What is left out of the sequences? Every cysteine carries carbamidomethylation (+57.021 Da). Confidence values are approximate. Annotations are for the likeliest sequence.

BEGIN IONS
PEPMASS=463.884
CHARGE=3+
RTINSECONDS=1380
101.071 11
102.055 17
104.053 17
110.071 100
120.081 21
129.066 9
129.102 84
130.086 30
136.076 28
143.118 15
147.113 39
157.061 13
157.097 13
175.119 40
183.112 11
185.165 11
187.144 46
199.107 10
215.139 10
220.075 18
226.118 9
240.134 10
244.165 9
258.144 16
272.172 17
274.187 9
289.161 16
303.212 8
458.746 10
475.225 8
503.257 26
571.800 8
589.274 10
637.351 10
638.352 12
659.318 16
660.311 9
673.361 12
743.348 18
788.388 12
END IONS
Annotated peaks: 175.12 is y1 +R | 272.17 is y2 +P | 503.26 is y5 +GSS | 673.36 is y7 +GL | 788.39 is y8 +D | 458.75 is y9^2 +K | 220.08 is a2 | 102.06 is immonium E
Interpretation: CSPEKDGLGSSPR - 99%
Modified residues: only the fixed ones
Molecular formula: C55H92N18O22S
Monoisotopic mass: 1388.6354 Da
Intensity explained: 19%
Protein's organism: Homo sapiens
Neutral mass: 1388.630 Da
Stretches of unproven order: C1-E4, G7-L8, G9-S11

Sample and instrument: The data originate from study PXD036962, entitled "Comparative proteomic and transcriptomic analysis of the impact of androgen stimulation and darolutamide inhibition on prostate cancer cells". Species of origin: Homo sapiens. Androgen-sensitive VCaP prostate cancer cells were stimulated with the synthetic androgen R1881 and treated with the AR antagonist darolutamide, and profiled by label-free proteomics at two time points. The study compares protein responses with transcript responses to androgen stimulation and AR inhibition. Experimental condition: strain: VCaP; material: prostate cancer cell line. The digest was prepared with trypsin. The fragmentation method was HCD, and the measurements were made on Q Exactive Plus.